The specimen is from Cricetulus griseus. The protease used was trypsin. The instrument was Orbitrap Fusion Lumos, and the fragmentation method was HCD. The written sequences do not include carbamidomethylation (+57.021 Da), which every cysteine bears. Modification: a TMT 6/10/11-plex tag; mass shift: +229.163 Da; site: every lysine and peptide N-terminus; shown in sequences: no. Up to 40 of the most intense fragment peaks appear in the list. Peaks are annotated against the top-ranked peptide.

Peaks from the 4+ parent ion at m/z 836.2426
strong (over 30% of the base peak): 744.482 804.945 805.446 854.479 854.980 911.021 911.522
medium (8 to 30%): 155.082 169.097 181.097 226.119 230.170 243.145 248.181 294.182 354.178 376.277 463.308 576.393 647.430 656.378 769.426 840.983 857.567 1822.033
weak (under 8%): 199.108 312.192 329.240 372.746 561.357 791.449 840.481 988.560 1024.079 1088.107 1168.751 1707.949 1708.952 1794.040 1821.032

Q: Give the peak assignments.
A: y1 = 376.277, y2 = 463.308, y3 = 576.393, y4 = 647.430, y5 = 744.482, y5(2+) = 372.746, y6 = 857.567, y9 = 1168.751, b1 = 329.240, b9(2+) = 656.378, b11(2+) = 769.426, b12(2+) = 804.945, b13 = 1707.949, b13(2+) = 854.479, b14 = 1821.032, b14(2+) = 911.021, int. PG = 155.082, int. PA = 169.097, int. PT-H2O = 181.097, int. PT = 199.108, int. QP = 226.119, int. PTL-H2O = 294.182, int. PTL = 312.192, int. PGAQ = 354.178, intact tag = 230.170, b12(2+)+i = 805.446, b13(2+)+i = 854.980, b14(2+)+i = 911.522, b13+i = 1708.952, b14+i = 1822.033

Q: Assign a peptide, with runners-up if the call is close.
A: VLVQVREEEPEAVLPGAQPTLIPAISK, 99%